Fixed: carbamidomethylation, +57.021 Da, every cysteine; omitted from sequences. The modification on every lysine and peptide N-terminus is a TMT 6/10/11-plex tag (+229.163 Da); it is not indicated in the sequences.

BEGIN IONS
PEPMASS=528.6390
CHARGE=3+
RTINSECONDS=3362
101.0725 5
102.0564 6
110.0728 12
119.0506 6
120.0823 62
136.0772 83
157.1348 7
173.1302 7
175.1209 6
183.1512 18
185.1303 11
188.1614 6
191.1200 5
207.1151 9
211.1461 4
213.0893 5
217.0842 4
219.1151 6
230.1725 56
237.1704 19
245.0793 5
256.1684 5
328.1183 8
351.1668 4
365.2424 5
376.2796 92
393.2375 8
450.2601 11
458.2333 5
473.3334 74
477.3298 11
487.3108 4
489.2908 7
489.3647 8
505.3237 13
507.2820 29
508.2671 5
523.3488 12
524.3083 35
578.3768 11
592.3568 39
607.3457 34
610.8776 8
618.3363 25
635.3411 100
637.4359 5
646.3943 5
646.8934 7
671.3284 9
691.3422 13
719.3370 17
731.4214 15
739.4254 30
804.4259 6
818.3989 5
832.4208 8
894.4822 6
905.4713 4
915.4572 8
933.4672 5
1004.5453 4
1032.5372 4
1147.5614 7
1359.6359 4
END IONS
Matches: {"YGGQPLFSEK": "99%"}
Elemental formula: C68[13C]8H116N14[15N]2O20 | Precursor error: +12.0 ppm | Share of listed intensity explained: 57% | Bond coverage: 8 of 9 | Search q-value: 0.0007 | Protein: Heterogeneous nuclear ribonucleoprotein U-like protein 2 (Hnrnpul2, Q00PI9) | Residues: 262-271 | Neutral mass: 1582.895 Da | Order not shown by the fragments: P5-L6
Assignments:
imm Q: 101.07
imm E: 102.06
imm F: 120.08
imm Y: 136.08
int(PL-CO): 183.15
int(PL): 211.15
int(SE): 217.08
cleaved tag: 230.17
a1: 365.24
y1: 376.28
b1: 393.24
b2: 450.26
y2-H2O: 487.31
y2: 505.32
b3: 507.28
y3: 592.36
a4: 607.35
b4: 635.34
y4: 739.43

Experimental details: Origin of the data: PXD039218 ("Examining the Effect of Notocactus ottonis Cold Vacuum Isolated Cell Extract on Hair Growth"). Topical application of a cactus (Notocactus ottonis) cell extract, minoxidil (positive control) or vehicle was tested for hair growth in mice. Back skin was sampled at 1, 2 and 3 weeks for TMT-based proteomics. Recorded for this sample: organism: Mus musculus; material: skin; treatment: vehicle (propylene glycol, ethanol, water); time: 1 week; fraction: 4. Digest: trypsin. Which instrument and fragmentation? Q Exactive and HCD.